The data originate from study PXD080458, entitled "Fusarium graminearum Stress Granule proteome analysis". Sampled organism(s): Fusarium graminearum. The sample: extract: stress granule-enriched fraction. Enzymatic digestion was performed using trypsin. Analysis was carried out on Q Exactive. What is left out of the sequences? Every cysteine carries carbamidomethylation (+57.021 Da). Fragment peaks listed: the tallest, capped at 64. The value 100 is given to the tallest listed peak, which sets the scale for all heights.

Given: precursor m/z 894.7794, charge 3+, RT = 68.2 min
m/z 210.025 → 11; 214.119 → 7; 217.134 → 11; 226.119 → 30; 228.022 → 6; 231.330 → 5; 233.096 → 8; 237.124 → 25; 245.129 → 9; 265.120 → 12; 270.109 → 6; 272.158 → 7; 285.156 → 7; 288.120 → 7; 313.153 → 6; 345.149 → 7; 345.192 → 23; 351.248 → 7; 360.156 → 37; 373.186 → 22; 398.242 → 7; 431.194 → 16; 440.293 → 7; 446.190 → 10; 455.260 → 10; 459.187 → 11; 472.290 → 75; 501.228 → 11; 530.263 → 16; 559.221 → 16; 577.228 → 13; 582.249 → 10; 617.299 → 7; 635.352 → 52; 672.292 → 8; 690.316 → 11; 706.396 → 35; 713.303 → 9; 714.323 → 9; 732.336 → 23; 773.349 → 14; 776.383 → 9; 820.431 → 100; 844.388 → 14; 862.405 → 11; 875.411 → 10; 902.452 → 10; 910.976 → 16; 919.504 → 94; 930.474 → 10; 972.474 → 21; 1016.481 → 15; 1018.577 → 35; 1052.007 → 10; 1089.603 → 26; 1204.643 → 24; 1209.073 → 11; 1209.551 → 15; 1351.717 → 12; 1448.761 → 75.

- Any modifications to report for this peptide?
  Negative.

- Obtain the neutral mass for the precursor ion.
  2681.316 Da = 3 × (m/z − 1.00728).

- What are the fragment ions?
  472.290 [y4] | 635.352 [y5 +Y] | 706.396 [y6 +A] | 820.431 [y7 +N] | 919.504 [y8 +V] | 1018.577 [y9 +V] | 1089.603 [y10 +A] | 1204.643 [y11 +D] | 1351.717 [y12 +F] | 1448.761 [y13 +P] | 910.976 [y17(2+)] | 345.149 [b4] | 446.190 [b5 +T] | 577.228 [b6 +M] | 690.316 [b7 +I] | 862.405 [b9 +TA] | 1016.481 [b11 +PG] | 455.260 [y4-NH3] | 345.192 [y6-NH3(2+)] | 902.452 [y17-NH3(2+)] | 559.221 [b6-H2O] | 672.292 [b7-H2O] | 773.349 [b8-H2O] | 844.388 [b9-H2O] | 214.119 [int. VN] | 217.134 [int. FP-CO] | 226.119 [int. APG] | 233.096 [int. TM] | 245.129 [int. FP] | 270.109 [int. ADT-H2O] | 285.156 [int. VNA] | 288.120 [int. ADT] | 360.156 [int. PFD] | 373.186 [int. PGAF] | 431.194 [int. PFDA] | 530.263 [int. PFDAV]

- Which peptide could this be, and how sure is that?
  SAADTMITAPGAFPFDAVVNAYPSLR
Reliability: 99%